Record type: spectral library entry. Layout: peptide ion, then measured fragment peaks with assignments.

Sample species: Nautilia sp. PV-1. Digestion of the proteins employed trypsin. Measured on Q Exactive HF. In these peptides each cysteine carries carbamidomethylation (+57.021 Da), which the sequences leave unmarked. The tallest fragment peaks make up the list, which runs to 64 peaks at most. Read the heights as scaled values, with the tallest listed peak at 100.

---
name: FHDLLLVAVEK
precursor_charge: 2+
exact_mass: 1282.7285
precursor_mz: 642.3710
x: [110.071,120.081,129.102,130.086,136.075,143.117,147.112,166.061,171.113,173.128,176.070,199.143,212.117,214.036,214.050,218.150,227.138,227.175,229.118,240.134,253.092,257.139,258.144,268.107,276.155,279.097,285.134,342.200,375.222,394.171,400.160,446.260,455.287,485.244,512.305,513.247,545.329,568.836,592.341,602.347,625.391,626.326,626.384,658.413,715.431,724.458,739.408,762.449,771.495,786.446,884.575,909.512,929.532,999.608,1111.392]
RelativeIntensity: [21.3,23.3,37.7,17.1,47.4,6.7,34.5,26.8,5.1,3.9,4.0,4.4,14.1,56.3,10.9,4.4,3.9,5.4,12.9,5.1,21.2,27.5,29.9,39.9,28.0,3.9,100.0,14.6,13.6,4.8,34.7,23.1,7.3,4.3,7.1,5.4,15.9,40.3,12.5,13.0,16.7,19.7,4.3,14.6,13.9,5.5,20.0,6.5,16.7,4.4,19.0,7.9,4.3,58.1,4.8]
annotation: ["H immonium","F immonium","y1-18","y1-17",null,"int VA-28","y1",null,"int VA",null,null,null,null,null,null,null,null,"int LL","int DL",null,"int HD","a2","y2-18",null,"y2",null,"b2","int DLL","y3",null,"b3","y4","int DLLL",null,null,"b4","y5","y10(2+)",null,null,null,"b5",null,"y6",null,null,"b6",null,"y7",null,"y8","b8",null,"y9",null]
Match confidence: high, 99%

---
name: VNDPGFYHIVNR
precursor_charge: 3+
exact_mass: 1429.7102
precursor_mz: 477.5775
x: [110.072,120.081,129.102,130.086,136.076,141.103,143.118,147.113,155.081,155.118,169.097,171.113,173.129,175.119,183.113,186.124,199.180,200.139,201.123,214.119,215.139,215.759,218.150,221.086,227.176,231.098,289.161,302.149,315.072,319.690,329.146,368.532,378.167,388.230,401.220,474.755,495.832,496.259,501.312,503.266,517.770,542.785,551.793,638.374,726.347,801.435,849.417,874.137,948.508,1005.521,1034.532]
RelativeIntensity: [10.9,22.9,38.0,11.0,37.5,8.1,50.4,21.8,25.7,8.5,7.0,20.5,8.3,11.6,11.1,7.2,22.3,91.1,8.3,8.8,6.3,48.4,8.5,8.0,6.1,7.0,6.7,18.6,25.0,23.7,8.1,7.3,12.2,36.3,6.9,7.9,57.1,19.2,37.2,29.4,10.8,6.8,100.0,43.6,58.1,46.4,7.7,6.9,11.4,19.7,21.8]
annotation: ["H immonium","F immonium",null,null,"Y immonium",null,null,null,"int PG",null,null,null,null,"y1",null,"a2",null,null,null,"b2",null,null,null,null,null,null,"y2","int PGF",null,"y5(2+)","b3",null,null,"y3","y6(2+)","y7(2+)",null,null,"y4","y8(2+)",null,null,"y9(2+)","y5",null,"y6",null,null,"y7","y8",null]
Match confidence: high, 99%

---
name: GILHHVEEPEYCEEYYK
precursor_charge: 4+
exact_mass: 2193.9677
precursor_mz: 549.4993
x: [102.055,110.071,115.087,116.016,119.049,129.102,130.086,133.043,136.076,143.118,147.113,175.119,181.097,199.107,209.091,214.118,227.102,239.094,259.091,262.085,290.081,292.165,299.139,303.352,310.175,321.681,344.161,390.166,393.715,416.262,419.122,422.154,444.237,446.180,458.237,473.238,485.283,497.758,506.764,530.319,543.301,557.286,558.313,571.284,584.270,599.841,602.280,634.354,642.355,652.814,657.380,684.874,713.311,716.874,731.323,745.362,770.448,786.424,891.351,915.466,970.566,1054.422,1085.583,1141.567]
RelativeIntensity: [11.1,2.6,2.3,3.7,6.5,28.2,7.1,26.4,100.0,8.2,16.3,3.8,8.1,10.7,2.6,8.8,25.2,2.3,6.0,7.0,6.1,2.5,3.2,3.4,22.1,11.9,2.7,6.9,8.4,5.3,8.9,3.7,2.6,2.8,24.7,18.6,10.5,2.3,31.0,2.5,8.5,8.7,8.3,23.9,6.3,3.5,12.7,2.5,32.9,2.3,15.4,7.1,7.7,3.7,24.1,3.7,5.5,15.6,15.6,36.4,3.1,2.6,3.1,12.0]
annotation: ["E immonium","H immonium",null,null,null,"y1-18","y1-17","C(cam) immonium","Y immonium","a2","y1",null,null,"int EP-28","int EP-18",null,"int EP",null,"int EE","int CE-28","int CE","y2-18",null,null,"y2",null,null,"int PEY","b7(2+)",null,"int CEE","int EEY",null,"y6(2+)","b8(2+)","y3",null,"b9-18(2+)","b9(2+)","a5",null,null,"b5","b10(2+)","y4-18",null,"y4",null,null,"b11(2+)","b6",null,null,null,"y5",null,null,"b7","y6","b8",null,"y7",null,"b10"]
Match confidence: high, 99%

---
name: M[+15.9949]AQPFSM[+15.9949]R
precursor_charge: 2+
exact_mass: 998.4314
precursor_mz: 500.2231
x: [101.071,110.071,120.081,127.086,129.102,130.086,136.075,147.112,155.081,173.396,175.118,191.085,210.087,216.085,216.097,219.079,229.117,236.105,238.082,242.185,255.108,260.197,266.113,283.139,303.349,327.157,330.110,330.531,345.188,347.138,379.703,382.181,385.254,409.185,459.708,556.253,589.307,653.305,661.349,700.340,712.394,717.366,758.403,764.336,781.359,783.435,788.405,798.384,854.463,862.384]
RelativeIntensity: [17.7,2.7,10.0,4.3,61.6,4.8,2.8,10.5,2.9,2.6,9.7,20.9,3.2,4.3,16.5,20.4,3.8,2.8,8.7,3.8,4.4,2.5,3.2,20.9,4.0,3.5,3.3,2.7,3.2,29.1,3.1,4.6,15.4,8.6,3.9,2.6,100.0,56.9,3.6,4.4,3.2,15.0,41.6,4.0,4.8,3.3,3.4,4.0,3.0,3.5]
annotation: ["Q immonium",null,"F immonium",null,null,null,null,null,"b2-64",null,"y1","a2",null,null,null,"b2",null,null,null,null,null,null,null,"b3-64",null,"y5(2+)","b3-17",null,"y3-64","b3",null,"y6-18(2+)",null,"y3",null,"y4","y5-64","y5",null,null,null,"y6-64",null,"y6-17","y6",null,"y7-64",null,null,null]
Match confidence: high, 99%

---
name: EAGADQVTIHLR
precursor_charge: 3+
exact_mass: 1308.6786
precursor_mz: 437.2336
x: [101.071,102.055,110.071,120.081,129.066,129.102,130.086,133.061,147.113,155.081,171.112,173.092,173.128,175.119,183.076,183.149,187.144,197.128,199.107,201.123,211.144,212.103,213.134,214.213,215.139,243.133,244.092,246.181,283.139,288.202,302.133,311.133,315.130,317.217,320.200,331.234,369.734,386.166,386.208,386.233,401.213,414.197,424.756,425.262,425.751,426.161,432.243,451.762,460.275,473.757,485.234,491.276,503.283,538.344,560.302,561.326,613.327,631.338,639.392,674.409,738.462,759.441,760.381,771.457]
RelativeIntensity: [25.2,14.5,14.8,8.5,15.9,32.2,23.2,17.8,42.5,41.3,18.0,29.4,18.9,42.7,36.2,8.3,8.5,6.3,15.3,5.2,6.2,11.6,4.9,68.3,84.5,42.6,57.7,6.3,6.7,14.4,6.0,6.7,25.9,16.8,7.7,5.2,6.4,17.3,5.3,46.1,7.4,6.7,8.0,57.5,8.6,7.8,6.2,4.9,5.3,5.5,7.3,8.2,6.2,20.4,21.8,29.5,6.1,84.4,100.0,29.3,46.9,5.8,45.8,5.4]
annotation: ["Q immonium","a1","H immonium",null,null,null,null,null,null,null,null,"a2",null,"y1","b2-18",null,null,null,null,null,null,null,"y3(2+)",null,null,null,"int GAD",null,null,"y2",null,"b4-18","int ADQ",null,"y5(2+)",null,"y6(2+)",null,null,null,null,"int ADQV","y7-18(2+)","y3",null,"b5-18",null,null,null,null,null,"y8(2+)",null,"y4",null,null,null,null,"y5",null,"y6",null,null,null]
Match confidence: high, 99%

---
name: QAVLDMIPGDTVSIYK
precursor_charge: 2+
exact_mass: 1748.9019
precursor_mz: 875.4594
x: [129.102,136.076,147.112,200.103,212.103,216.046,216.058,216.071,216.080,229.119,282.144,299.171,303.348,310.176,325.185,509.267,510.254,510.293,527.283,652.331,710.405,753.396,943.470,957.476,979.508,1092.600,1327.606,1338.657,1451.728]
RelativeIntensity: [25.9,21.0,6.1,16.3,5.4,7.7,33.9,9.6,9.6,5.8,8.0,37.6,8.6,5.9,7.6,14.9,17.4,6.8,6.0,6.7,7.1,7.7,7.2,6.2,100.0,6.3,9.2,10.9,9.7]
annotation: ["y1-18","Y immonium","y1","b2",null,null,null,null,null,"int LD","b3-17","b3",null,"y2",null,"b5-18","b5-17","y4","b5",null,"y6","b7-18",null,null,"y9","y10",null,"y12","y13"]
Match confidence: high, 99%